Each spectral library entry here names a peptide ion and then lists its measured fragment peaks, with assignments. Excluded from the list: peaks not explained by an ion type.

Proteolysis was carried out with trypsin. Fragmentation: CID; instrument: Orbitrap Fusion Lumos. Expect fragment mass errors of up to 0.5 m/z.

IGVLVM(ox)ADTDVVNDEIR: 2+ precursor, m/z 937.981
pic 532.09 / 30 (y4)
pic 533.07 / 11 (y4 iso1)
pic 646.07 / 27 (y5)
pic 745.27 / 38 (y6)
pic 815.19 / 14 (b8)
pic 898.29 / 13 (b9-H2O)
pic 928.76 / 16 (precursor-H2O 2+)
pic 959.17 / 10 (y8)
pic 1060.49 / 15 (y9)
pic 1175.38 / 15 (y10)
pic 1229.46 / 14 (b12)
pic 1246.39 / 23 (y11)
pic 1343.43 / 100 (b13)
pic 1344.32 / 22 (b13 iso1)
pic 1393.53 / 28 (y12)
pic 1440.45 / 17 (b14-H2O)
pic 1441.50 / 61 (b14-NH3)
pic 1442.50 / 12 (b14-NH3 iso1)
Estimated confidence: 99%